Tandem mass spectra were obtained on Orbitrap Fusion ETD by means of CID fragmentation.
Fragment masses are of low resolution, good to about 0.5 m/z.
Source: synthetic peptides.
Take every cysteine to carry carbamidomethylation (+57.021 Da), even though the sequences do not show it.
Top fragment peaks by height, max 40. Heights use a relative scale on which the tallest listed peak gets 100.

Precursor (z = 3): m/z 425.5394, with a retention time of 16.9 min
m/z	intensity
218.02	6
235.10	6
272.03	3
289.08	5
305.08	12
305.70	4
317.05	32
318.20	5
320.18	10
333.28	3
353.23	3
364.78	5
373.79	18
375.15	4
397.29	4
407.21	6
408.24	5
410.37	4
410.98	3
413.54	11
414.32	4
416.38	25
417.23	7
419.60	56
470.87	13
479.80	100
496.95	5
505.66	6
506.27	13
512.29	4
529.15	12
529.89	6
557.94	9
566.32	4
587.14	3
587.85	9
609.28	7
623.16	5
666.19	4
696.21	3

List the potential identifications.
CGVPDHPHLSR (firm, 99%)

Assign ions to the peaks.
375.15 = y3, 512.29 = y4, 609.28 = y5, 305.08 = y5^2+, 373.79 = y6^2+, 479.80 = y8^2+, 320.18 = y8^3+, 557.94 = y10^2+, 218.02 = b2, 317.05 = b3, 666.19 = b6, 470.87 = y8-H2O^2+, 289.08 = a3, 529.15 = b5 or y9^2+, 419.60 = parent-H2O^3+

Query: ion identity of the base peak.
The ion y8^2+ gives the peak at m/z 479.80; it corresponds to the last 8 residues (PDHPHLSR), charge 2+.

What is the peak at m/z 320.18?
The peak at m/z 320.18 comes from y8^3+, that is, the last 8 residues (PDHPHLSR), charge 3+.

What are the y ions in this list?
y3, y4, y5, y6, y8 and y10.

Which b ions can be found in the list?
b2, b3 and b6.